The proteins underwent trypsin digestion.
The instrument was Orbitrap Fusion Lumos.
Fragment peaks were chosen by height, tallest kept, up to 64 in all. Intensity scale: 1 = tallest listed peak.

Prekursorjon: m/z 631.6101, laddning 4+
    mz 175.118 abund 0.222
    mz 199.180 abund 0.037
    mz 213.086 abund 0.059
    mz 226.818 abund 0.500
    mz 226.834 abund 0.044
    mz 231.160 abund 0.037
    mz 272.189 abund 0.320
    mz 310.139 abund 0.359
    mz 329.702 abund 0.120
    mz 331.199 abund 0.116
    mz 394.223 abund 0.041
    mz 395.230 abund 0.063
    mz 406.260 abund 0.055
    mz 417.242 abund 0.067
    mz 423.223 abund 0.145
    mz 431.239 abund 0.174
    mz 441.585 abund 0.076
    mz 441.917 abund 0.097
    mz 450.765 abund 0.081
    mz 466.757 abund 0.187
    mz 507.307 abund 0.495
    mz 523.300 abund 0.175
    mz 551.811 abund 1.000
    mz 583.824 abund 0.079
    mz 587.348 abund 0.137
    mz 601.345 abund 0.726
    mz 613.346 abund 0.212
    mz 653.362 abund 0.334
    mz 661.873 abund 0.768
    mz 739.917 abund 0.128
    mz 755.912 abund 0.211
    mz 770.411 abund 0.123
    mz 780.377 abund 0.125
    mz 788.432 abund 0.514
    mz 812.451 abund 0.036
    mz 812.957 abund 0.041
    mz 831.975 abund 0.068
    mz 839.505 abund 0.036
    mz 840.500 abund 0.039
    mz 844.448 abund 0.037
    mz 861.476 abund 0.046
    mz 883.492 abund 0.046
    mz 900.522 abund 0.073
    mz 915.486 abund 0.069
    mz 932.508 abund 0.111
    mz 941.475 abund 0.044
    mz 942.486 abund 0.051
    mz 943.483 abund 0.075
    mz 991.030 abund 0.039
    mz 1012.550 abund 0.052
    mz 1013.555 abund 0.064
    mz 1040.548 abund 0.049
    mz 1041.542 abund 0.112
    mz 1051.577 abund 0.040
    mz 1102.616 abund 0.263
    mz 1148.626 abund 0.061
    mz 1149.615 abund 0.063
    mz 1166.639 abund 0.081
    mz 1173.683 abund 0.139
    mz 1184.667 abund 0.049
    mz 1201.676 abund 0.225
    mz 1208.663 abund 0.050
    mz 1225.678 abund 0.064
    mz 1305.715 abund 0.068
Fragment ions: y1 +R 175.12; y4++ +VLR 272.19; y5++ +D 329.70; y6++ +E 394.22; y7 +I 900.52; y7++ 450.77; y8++ +L 507.31; y10 +PD 1225.68; y10++ 613.35; y11++ +P 661.87; y11+++ 441.59; y13++ +GV 739.92; y15++ +AL 831.98; b1++ +[+304.2071]-R 231.16; b3++ +AE 331.20; b5 +AE 861.48; b5++ 431.24; b6 +A 932.51; b6++ 466.76; b7++ +L 523.30; b8 +G 1102.62; b8++ 551.81; b9 +V 1201.68; b9++ 601.35; b12++ +PPD 755.91; b13++ +L 812.45; b16++ +IED 991.03; y6-NH3 770.41; y7-NH3 883.49; y10-NH3 1208.66; y11-NH3 1305.72; y11-NH3++ 653.36; b5-NH3 844.45; b6-NH3 915.49; b19-NH3++ 1166.64; a9 1173.68; PD internal 213.09; PPD internal 310.14; PPDL internal 423.22; y11+++ isotope 441.92; b13++ isotope 812.96
Rank 1: [+304.2071]-RAEAEALGVPPDLIEDVLRR
Probability: 99%
Mods: a TMTpro tag on the N-terminus; Theoretical neutral mass: 2522.4141 Da; Precursor error: -1.1 ppm